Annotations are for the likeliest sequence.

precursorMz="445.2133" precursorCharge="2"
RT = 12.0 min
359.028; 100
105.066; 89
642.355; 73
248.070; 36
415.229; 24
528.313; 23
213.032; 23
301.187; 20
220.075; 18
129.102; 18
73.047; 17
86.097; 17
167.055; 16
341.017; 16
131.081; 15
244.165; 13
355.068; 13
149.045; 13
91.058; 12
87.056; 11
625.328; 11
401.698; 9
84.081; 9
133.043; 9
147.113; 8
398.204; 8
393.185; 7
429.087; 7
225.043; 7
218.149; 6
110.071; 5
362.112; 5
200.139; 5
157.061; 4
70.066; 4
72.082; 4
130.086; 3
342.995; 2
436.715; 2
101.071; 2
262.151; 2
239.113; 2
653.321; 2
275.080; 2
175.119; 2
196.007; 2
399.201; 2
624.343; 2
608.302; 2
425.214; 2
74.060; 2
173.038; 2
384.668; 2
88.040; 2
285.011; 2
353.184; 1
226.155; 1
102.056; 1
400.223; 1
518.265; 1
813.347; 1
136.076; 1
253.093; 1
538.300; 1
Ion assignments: y1 +K (147.11); y2 +P (244.17); y3 +G (301.19); y4 +N (415.23); y5 +I (528.31); y6 +N (642.36); y7^2+ +C[Carbamidomethyl] (401.70); b2 +SC[Carbamidomethyl] (248.07); b3 +N (362.11); y1-18 (129.10); y1-17 (130.09); y2-18 (226.16); y4-17 (398.20); y6-17 (625.33); y7-17^2+ (393.19); a2 (220.08); internal NING (399.20); P immonium (70.07); K-17 immonium (84.08); L/I immonium (86.10); N immonium (87.06); C(cam) immonium (133.04)
Peptide call: SC[Carbamidomethyl]NINGPK - 99%
Elemental formula: C35H60N12O13S
Calculated monoisotopic mass: 888.4124 Da
Error: -0.3 ppm
Intensity explained: 46%
Cleavages seen: 7 of 7
From protein: T-complex protein 1 subunit delta (100118805, A0A7M7G3I7)
Position in protein: 223-230
Measured neutral mass: 888.412 Da
Residues whose order the peaks leave open: none

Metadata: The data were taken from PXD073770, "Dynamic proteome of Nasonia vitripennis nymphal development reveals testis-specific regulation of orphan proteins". The sample under study is from Nasonia vitripennis. The protease here was trypsin. Instrument: Q Exactive HF.